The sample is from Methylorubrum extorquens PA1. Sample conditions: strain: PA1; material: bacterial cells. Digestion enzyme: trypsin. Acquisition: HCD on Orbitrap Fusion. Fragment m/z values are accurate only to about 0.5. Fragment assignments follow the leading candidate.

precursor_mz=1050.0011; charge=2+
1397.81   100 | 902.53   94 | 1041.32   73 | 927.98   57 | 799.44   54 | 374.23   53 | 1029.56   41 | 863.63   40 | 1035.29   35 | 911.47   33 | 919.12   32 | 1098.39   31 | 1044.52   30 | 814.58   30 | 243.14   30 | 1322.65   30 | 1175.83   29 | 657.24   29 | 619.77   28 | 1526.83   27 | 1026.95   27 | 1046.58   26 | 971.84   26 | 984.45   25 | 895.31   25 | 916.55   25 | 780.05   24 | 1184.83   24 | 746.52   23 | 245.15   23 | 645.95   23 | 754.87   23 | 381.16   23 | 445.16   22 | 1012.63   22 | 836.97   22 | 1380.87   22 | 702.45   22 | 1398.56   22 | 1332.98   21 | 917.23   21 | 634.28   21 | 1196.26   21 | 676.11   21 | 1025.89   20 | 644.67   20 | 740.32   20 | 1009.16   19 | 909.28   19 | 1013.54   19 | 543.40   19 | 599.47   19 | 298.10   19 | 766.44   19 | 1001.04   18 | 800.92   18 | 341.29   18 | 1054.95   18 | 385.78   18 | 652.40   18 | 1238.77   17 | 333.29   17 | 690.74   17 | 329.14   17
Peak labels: 245.15 (b2); 374.23 (b3); 381.16 (y3); 445.16 (b4); 652.40 (y5); 702.45 (b6); 799.44 (y6 or b7); 863.63 (y14 2+); 919.12 (y15-H2O 2+); 927.98 (y15 2+); 984.45 (y16 2+); 1041.32 (parent-H2O 2+); 1397.81 (y11); 1526.83 (y12)
Peptide: MLEAQEPLC(cam)LDFRDAYK - almost certain
Mods: carbamidomethylation on C9
Chemical formula: C92H143N23O29S2
Theoretical neutral mass: 2097.9863 Da
Precursor mass error: +0.6 ppm
Explained intensity: 32%
Bonds covered: 8 of 16
Neutral mass: 2097.988 Da
Residues the ladder does not order: P7-F12, R13-D14, A15-K17